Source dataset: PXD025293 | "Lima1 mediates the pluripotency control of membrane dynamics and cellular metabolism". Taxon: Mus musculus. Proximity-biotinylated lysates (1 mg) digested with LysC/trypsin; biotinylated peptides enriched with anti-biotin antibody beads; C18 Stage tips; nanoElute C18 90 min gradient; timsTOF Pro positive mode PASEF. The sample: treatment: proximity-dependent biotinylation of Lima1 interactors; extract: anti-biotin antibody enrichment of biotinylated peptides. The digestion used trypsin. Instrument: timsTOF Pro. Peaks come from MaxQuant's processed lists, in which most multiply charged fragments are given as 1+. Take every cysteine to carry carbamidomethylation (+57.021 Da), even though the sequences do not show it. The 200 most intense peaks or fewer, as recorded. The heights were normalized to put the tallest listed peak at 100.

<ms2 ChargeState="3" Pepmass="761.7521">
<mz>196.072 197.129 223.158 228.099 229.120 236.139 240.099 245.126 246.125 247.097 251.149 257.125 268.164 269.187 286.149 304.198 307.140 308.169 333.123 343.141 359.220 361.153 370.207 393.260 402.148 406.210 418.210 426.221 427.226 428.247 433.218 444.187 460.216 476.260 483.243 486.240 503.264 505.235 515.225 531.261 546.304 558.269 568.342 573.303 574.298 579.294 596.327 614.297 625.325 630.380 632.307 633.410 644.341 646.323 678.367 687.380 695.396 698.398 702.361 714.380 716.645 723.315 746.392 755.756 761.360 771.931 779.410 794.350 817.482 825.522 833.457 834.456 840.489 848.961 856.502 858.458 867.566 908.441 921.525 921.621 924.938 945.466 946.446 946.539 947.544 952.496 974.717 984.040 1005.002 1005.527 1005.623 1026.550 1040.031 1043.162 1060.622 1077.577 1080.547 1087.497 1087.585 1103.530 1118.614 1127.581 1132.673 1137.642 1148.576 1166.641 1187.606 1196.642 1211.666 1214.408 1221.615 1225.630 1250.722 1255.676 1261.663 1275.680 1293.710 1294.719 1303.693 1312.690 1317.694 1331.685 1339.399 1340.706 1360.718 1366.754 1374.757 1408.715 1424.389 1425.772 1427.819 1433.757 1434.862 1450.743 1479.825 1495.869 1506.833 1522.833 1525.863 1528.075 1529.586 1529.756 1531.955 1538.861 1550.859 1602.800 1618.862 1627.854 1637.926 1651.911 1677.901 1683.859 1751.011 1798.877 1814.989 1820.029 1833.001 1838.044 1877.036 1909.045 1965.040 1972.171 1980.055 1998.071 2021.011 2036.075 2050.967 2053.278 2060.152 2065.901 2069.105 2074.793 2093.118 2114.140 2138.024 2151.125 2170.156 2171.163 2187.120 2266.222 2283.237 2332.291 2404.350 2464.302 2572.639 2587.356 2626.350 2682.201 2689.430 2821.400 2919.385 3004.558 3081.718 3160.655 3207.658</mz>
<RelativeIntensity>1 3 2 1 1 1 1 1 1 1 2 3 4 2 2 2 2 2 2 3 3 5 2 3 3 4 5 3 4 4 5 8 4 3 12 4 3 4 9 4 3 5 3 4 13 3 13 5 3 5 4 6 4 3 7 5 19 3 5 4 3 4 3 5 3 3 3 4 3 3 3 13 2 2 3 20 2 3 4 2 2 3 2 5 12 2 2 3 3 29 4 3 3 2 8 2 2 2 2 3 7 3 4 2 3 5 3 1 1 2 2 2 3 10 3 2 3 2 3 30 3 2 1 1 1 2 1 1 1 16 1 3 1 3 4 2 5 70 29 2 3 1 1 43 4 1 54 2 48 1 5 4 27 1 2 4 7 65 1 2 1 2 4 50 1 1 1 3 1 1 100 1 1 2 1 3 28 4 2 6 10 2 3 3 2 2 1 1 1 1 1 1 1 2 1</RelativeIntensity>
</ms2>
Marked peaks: 426.22 -> y(3) +NHR | 483.24 -> y(4) +G | 596.33 -> y(5) +L | 695.40 -> y(6) +V | 858.46 -> y(7) +Y | 1005.53 -> y(8) +F | 503.26 -> y(8)++ | 1118.61 -> y(9) +I | 1255.68 -> y(10) +H | 1312.69 -> y(11) +G | 1538.86 -> y(13) +LL | 1637.93 -> y(14) +V | 1751.01 -> y(15) +L | 1838.04 -> y(16) +S | 1998.07 -> y(17) +C | 2069.11 -> y(18) +A | 2170.16 -> y(19) +T | 646.32 -> b(6) | 579.29 -> y(5)-NH3 | 678.37 -> y(6)-NH3 | 1820.03 -> y(16)-H2O | 1980.06 -> y(17)-H2O | 1026.55 -> y(18)-NH3++ | 197.13 -> b(2)-H2O | 268.16 -> b(3)-H2O | 515.23 -> b(5)-H2O | 755.76 -> p-H2O+++ | 2283.24 -> p | 251.15 -> int HI | 308.17 -> int LGH | 333.12 -> int TAC | 343.14 -> int CSL-H2O | 361.15 -> int CSL | 2171.16 -> y(19) 13C
Putative peptide: LTACSLVLLGHIFYVLGNHR
Confidence: almost certain, 99%
Modified residues: only the fixed ones
Precursor mass error: -0.6 ppm
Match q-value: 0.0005
Measured neutral mass: 2282.234 Da
Stretches of unproven order: N18-R20